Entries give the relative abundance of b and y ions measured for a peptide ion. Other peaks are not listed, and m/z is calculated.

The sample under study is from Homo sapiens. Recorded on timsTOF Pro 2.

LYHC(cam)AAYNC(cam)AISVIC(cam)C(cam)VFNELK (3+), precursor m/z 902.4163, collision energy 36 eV
260.197 ... 0.22 y2
389.239 ... 0.22 y3
414.214 ... 0.46 b3
455.229 ... 0.08 y7 2+
497.216 ... 0.49 b8 2+
503.282 ... 0.43 y4
535.244 ... 0.37 y8 2+
574.244 ... 0.52 b4
577.231 ... 0.39 b9 2+
591.786 ... 0.41 y9 2+
612.750 ... 0.71 b10 2+
645.281 ... 0.16 b5
650.351 ... 1.00 y5
669.292 ... 0.08 b11 2+
684.836 ... 0.35 y11 2+
712.808 ... 0.07 b12 2+
716.318 ... 0.07 b6
749.419 ... 0.22 y6
879.382 ... 0.23 b7
909.450 ... 0.60 y7
993.425 ... 0.07 b8
995.465 ... 0.40 y16 2+
1069.480 ... 0.63 y8
1153.455 ... 0.07 b9
1159.005 ... 0.63 b19 2+
1182.565 ... 0.58 y9
1215.047 ... 0.37 y20 2+
1223.526 ... 0.25 b20 2+
1224.492 ... 0.07 b10
1280.068 ... 0.07 b21 2+
1281.633 ... 0.23 y10
1337.577 ... 0.22 b11
1368.665 ... 0.66 y11
1424.609 ... 0.27 b12
1481.749 ... 0.17 y12
1636.761 ... 0.08 b14

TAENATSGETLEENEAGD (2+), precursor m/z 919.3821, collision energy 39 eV
262.103 ... 0.50 y3
302.135 ... 0.13 b3
391.146 ... 0.23 y4
416.178 ... 0.21 b4
487.215 ... 1.00 b5
505.189 ... 0.52 y5
588.262 ... 0.65 b6
634.231 ... 0.86 y6
675.294 ... 0.21 b7
732.316 ... 0.34 b8
763.274 ... 0.34 y7
861.358 ... 0.22 b9
962.406 ... 0.10 b10
977.406 ... 0.42 y9
1075.490 ... 0.10 b11
1163.470 ... 0.32 y11
1204.533 ... 0.21 b12
1250.502 ... 0.24 y12
1333.575 ... 0.09 b13
1351.550 ... 0.19 y13
1447.618 ... 0.43 b14
1576.661 ... 0.10 b15

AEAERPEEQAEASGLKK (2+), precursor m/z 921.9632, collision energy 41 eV
275.208 ... 0.89 y2
388.292 ... 0.11 y3
445.313 ... 0.26 y4
532.345 ... 0.14 y5
557.268 ... 0.34 b5
603.382 ... 0.84 y6
732.425 ... 0.86 y7
1240.544 ... 0.52 b11
1286.659 ... 1.00 y12
1311.581 ... 0.11 b12
1568.719 ... 0.31 b15